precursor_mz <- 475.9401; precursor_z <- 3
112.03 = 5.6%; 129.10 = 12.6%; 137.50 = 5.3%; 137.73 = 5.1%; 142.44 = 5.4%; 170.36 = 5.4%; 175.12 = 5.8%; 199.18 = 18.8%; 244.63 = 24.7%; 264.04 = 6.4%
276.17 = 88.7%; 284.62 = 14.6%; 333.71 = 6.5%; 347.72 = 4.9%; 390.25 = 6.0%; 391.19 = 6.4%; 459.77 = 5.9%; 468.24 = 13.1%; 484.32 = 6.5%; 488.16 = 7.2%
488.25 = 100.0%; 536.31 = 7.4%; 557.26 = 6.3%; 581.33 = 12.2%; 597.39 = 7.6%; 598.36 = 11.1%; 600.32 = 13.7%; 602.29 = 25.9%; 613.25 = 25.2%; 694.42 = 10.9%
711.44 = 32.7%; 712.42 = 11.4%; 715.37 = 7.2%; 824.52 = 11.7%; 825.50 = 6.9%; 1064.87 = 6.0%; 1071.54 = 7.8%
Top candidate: ILKELNINPDTR, 99%
PTMs: none
Formula: C62H108N18O20
Cleavages seen: 9 of 11
Source protein: Small ribosomal subunit protein uS13 (rpsM, A0A4P9C8H4)
Stretches of unproven order: E4-L5
Labelled peaks:
175.12: y1
199.18: a2
244.63: y4 2+
276.17: y2
391.19: y3
488.25: y4
597.39: b5
600.32: y10 2+
602.29: y5
694.42: b6-NH3
711.44: b6
715.37: y6
824.52: b7
1071.54: y9

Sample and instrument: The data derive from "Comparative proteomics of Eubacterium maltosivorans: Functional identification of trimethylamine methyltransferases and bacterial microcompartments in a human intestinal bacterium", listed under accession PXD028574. This one is from Eubacterium maltosivorans. Sample conditions: material: cells; medium: basal medium with 2.5 g/L peptone and 2.5 g/L yeast extract; treatment: betaine; dose: 20 mM; time: late exponential phase. The proteins underwent trypsin digestion. Precursors were fragmented using HCD; instrument: Orbitrap Exploris 480.